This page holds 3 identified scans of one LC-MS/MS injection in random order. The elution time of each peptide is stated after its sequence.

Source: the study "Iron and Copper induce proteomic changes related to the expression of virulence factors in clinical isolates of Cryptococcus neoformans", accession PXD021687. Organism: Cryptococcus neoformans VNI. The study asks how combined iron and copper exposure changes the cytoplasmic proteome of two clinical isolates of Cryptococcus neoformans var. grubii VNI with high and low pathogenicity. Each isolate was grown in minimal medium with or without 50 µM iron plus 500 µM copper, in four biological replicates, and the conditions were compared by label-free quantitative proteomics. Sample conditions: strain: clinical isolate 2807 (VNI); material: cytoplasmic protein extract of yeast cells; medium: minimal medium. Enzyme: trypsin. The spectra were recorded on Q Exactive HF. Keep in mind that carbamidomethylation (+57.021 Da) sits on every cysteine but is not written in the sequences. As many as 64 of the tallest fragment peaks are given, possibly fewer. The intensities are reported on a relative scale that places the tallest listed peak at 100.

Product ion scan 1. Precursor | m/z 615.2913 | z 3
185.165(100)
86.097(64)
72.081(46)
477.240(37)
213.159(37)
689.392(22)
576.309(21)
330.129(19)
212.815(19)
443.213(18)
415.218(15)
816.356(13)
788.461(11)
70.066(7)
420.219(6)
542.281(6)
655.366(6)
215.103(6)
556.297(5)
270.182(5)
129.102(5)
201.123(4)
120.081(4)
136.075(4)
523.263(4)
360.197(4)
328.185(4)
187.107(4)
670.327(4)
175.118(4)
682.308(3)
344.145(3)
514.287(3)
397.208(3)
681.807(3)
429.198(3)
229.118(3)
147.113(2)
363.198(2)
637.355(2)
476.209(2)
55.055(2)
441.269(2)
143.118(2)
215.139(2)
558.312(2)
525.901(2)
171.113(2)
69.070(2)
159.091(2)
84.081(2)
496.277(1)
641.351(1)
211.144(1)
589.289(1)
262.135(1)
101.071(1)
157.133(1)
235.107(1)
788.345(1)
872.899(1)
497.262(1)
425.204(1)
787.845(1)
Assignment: VIGPDEREYDFYANR (0.99)
Labelled peaks:
185.165(100) [a2]
86.097(64) [imm(L/I)]
72.081(46) [imm(V)]
477.240(37) [?]
213.159(37) [b2]
689.392(22) [?]
576.309(21) [?]
330.129(19) [?]
212.815(19) [?]
443.213(18) [?]
415.218(15) [?]
816.356(13) [y13^2]
788.461(11) [?]
70.066(7) [imm(P)]
420.219(6) [?]
542.281(6) [?]
655.366(6) [?]
215.103(6) [?]
556.297(5) [?]
270.182(5) [b3]
129.102(5) [?]
201.123(4) [?]
120.081(4) [imm(F)]
136.075(4) [imm(Y)]
523.263(4) [y4]
360.197(4) [y3]
328.185(4) [?]
187.107(4) [?]
670.327(4) [y5]
175.118(4) [y1]
682.308(3) [y10^2+i]
344.145(3) [?]
514.287(3) [?]
397.208(3) [?]
681.807(3) [y10^2]
429.198(3) [?]
229.118(3) [?]
147.113(2) [?]
363.198(2) [?]
637.355(2) [?]
476.209(2) [?]
55.055(2) [?]
441.269(2) [?]
143.118(2) [internal IG-28]
215.139(2) [?]
558.312(2) [?]
525.901(2) [?]
171.113(2) [internal IG]
69.070(2) [?]
159.091(2) [?]
84.081(2) [?]
496.277(1) [?]
641.351(1) [?]
211.144(1) [?]
589.289(1) [?]
262.135(1) [y4^2]
101.071(1) [?]
157.133(1) [?]
235.107(1) [internal YA]
788.345(1) [y12^2+i]
872.899(1) [y14^2]
497.262(1) [?]
425.204(1) [?]
787.845(1) [y12^2]
RT: 69.3 min

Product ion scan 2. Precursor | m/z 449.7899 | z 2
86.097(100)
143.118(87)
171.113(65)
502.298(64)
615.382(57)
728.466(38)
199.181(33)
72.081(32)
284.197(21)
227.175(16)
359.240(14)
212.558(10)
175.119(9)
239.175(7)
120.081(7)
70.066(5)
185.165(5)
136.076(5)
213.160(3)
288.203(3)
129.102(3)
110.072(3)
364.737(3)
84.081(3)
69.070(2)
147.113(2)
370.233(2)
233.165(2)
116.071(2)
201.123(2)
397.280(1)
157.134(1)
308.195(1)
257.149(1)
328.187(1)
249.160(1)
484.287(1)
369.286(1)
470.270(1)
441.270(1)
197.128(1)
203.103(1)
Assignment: AVIIE[+14.0157]ALR (0.90)
Labelled peaks:
86.097(100) [imm(L/I)]
143.118(87) [a2]
171.113(65) [b2]
502.298(64) [y4]
615.382(57) [y5]
728.466(38) [y6]
199.181(33) [internal II-28]
72.081(32) [imm(V)]
284.197(21) [b3]
227.175(16) [internal II]
359.240(14) [y3]
212.558(10) [?]
175.119(9) [y1]
239.175(7) [?]
120.081(7) [?]
70.066(5) [?]
185.165(5) [internal VI-28]
136.076(5) [?]
213.160(3) [internal VI]
288.203(3) [y2]
129.102(3) [?]
110.072(3) [?]
364.737(3) [y6^2]
84.081(3) [?]
69.070(2) [?]
147.113(2) [?]
370.233(2) [internal IIE[+14.0157]]
233.165(2) [?]
116.071(2) [?]
201.123(2) [?]
397.280(1) [b4]
157.134(1) [?]
308.195(1) [y5^2]
257.149(1) [internal IE[+14.0157]]
328.187(1) [internal IE[+14.0157]A]
249.160(1) [?]
484.287(1) [y4-18]
369.286(1) [a4]
470.270(1) [?]
441.270(1) [internal IIE[+14.0157]A]
197.128(1) [?]
203.103(1) [?]
RT: 73.5 min

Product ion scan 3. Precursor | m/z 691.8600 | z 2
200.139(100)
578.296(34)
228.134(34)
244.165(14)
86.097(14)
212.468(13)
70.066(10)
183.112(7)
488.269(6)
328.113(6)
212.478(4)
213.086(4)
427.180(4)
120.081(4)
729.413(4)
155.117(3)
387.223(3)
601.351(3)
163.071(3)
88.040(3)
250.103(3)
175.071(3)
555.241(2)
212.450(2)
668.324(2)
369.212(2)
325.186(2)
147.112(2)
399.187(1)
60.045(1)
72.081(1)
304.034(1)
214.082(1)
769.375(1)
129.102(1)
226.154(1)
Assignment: NLPDDVQITE[+14.0157]PK (0.90)
Labelled peaks:
200.139(100) [a2]
578.296(34) [y10^2]
228.134(34) [b2]
244.165(14) [y2]
86.097(14) [imm(L/I)]
212.468(13) [?]
70.066(10) [imm(P)]
183.112(7) [?]
488.269(6) [y4]
328.113(6) [internal PDD]
212.478(4) [?]
213.086(4) [internal PD]
427.180(4) [internal PDDV]
120.081(4) [?]
729.413(4) [y6]
155.117(3) [?]
387.223(3) [y3]
601.351(3) [y5]
163.071(3) [?]
88.040(3) [imm(D)]
250.103(3) [?]
175.071(3) [?]
555.241(2) [b5]
212.450(2) [?]
668.324(2) [internal PDDVQI]
369.212(2) [y3-18]
325.186(2) [b3]
147.112(2) [y1]
399.187(1) [?]
60.045(1) [?]
72.081(1) [imm(V)]
304.034(1) [?]
214.082(1) [?]
769.375(1) [?]
129.102(1) [y1-18]
226.154(1) [y2-18]
RT: 76.2 min